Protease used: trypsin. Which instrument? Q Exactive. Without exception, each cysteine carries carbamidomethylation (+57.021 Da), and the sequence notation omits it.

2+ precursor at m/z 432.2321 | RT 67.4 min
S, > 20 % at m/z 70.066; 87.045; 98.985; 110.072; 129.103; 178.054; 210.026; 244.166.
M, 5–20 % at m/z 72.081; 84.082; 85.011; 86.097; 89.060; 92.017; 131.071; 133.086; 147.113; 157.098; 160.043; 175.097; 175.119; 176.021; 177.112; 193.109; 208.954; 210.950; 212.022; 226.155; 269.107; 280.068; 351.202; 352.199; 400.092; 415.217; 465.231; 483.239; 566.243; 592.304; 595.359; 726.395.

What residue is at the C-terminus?
Lysine, written K.

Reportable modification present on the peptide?
No modifications to list.

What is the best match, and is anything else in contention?
HMLTHPK
Confidence: 0.98

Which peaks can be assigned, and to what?
70.07 [immonium P], 84.08 [immonium K-NH3], 86.10 [immonium L/I], 110.07 [immonium H], 129.10 [y1-H2O], 147.11 [y1], 226.16 [y2-H2O], 244.17 [y2], 269.11 [b2], 352.20 [int LTH], 465.23 [b4-H2O], 483.24 [b4], 595.36 [y5], 726.40 [y6]

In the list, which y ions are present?
y1, y2, y5 and y6.

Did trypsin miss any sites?
None.

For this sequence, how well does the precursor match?
Calc. m/z 432.2314, error +1.5 ppm.

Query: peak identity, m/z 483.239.
The identity of the m/z 483.239 peak is b4: the first 4 residues (HMLT), charge 1+.